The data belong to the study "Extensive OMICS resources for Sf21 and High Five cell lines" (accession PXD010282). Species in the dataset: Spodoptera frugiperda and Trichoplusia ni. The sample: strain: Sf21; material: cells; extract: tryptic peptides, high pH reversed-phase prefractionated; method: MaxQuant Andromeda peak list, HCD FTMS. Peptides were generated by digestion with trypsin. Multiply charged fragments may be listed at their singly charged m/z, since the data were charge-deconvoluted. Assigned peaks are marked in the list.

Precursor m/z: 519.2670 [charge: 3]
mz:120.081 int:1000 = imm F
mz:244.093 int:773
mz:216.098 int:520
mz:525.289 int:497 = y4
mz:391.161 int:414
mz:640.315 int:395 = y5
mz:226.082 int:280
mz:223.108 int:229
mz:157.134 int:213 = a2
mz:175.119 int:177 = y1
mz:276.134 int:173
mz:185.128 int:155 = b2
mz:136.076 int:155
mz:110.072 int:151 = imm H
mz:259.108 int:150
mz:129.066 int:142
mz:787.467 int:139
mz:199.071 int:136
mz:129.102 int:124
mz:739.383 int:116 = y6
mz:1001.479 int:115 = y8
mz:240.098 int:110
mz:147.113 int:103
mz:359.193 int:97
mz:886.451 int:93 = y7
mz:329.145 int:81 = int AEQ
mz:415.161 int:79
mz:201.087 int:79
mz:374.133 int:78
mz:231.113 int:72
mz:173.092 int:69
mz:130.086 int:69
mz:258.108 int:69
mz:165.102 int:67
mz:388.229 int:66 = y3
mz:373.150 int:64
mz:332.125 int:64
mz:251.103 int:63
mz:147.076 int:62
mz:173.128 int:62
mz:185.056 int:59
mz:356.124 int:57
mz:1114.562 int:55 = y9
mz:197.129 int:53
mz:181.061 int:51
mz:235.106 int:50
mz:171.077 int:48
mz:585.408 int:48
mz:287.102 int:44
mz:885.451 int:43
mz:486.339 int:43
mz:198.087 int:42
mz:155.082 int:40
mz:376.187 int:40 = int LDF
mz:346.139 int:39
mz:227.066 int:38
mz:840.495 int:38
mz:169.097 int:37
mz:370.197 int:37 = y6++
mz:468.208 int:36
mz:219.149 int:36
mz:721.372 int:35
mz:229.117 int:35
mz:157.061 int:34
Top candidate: IAEQLDFVN[+0.9840]HNVR
Reliability: 99%
Modified residues: deamidation on N9 | Calculated mass: 1554.7791 Da | Share of listed intensity explained: 37% | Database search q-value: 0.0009 | Precursor neutral mass: 1554.779 Da